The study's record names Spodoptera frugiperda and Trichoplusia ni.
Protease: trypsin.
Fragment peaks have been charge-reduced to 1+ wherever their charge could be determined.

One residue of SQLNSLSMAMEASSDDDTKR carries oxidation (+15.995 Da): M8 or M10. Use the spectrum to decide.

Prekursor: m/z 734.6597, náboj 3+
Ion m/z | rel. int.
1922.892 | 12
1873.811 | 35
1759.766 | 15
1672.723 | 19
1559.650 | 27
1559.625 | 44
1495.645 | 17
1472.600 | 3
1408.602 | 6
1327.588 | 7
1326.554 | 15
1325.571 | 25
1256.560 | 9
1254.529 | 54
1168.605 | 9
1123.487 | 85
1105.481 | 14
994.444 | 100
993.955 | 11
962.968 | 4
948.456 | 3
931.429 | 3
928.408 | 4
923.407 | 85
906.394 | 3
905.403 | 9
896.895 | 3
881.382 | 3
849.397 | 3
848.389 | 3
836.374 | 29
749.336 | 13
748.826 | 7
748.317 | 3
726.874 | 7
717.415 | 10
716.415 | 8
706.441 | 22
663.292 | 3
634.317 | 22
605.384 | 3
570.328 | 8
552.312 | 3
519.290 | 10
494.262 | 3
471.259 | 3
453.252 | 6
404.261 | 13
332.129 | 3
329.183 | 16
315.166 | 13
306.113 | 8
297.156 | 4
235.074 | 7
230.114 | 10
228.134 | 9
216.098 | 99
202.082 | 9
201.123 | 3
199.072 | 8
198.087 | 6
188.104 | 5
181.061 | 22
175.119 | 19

The modified residue is M8: SQLNSLSM[+15.9949]AMEASSDDDTKR. The ions y12^2 at 663.292, y11 at 1254.529 and y12 at 1325.571 fit M8 and not M10.

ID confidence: very high, 99%
Peaks accounted for:
175.119  y1
188.104  a2
198.087  b2-H2O
199.072  b2-NH3
201.123  int SL
202.082  int NS
216.098  b2
228.134  int LN
235.074  int SM[+15.9949]
297.156  int LNS-H2O
306.113  int SM[+15.9949]A
315.166  int LNS
329.183  b3
332.129  int AME
404.261  y3
519.290  y4
634.317  y5
663.292  y12^2
749.336  y6
836.374  y7
905.403  y8-H2O
906.394  y8-NH3
923.407  y8
928.408  y17-H2O^2
931.429  b9-NH3
948.456  b9
993.955  y18^2
994.444  y9
1105.481  y10-H2O
1123.487  y10
1254.529  y11
1325.571  y12
1408.602  y13-CH4SO
1472.600  y13
1495.645  y14-CH4SO
1559.625  y14
1672.723  y15
1759.766  y16
1873.811  y17
1922.892  y18-CH4SO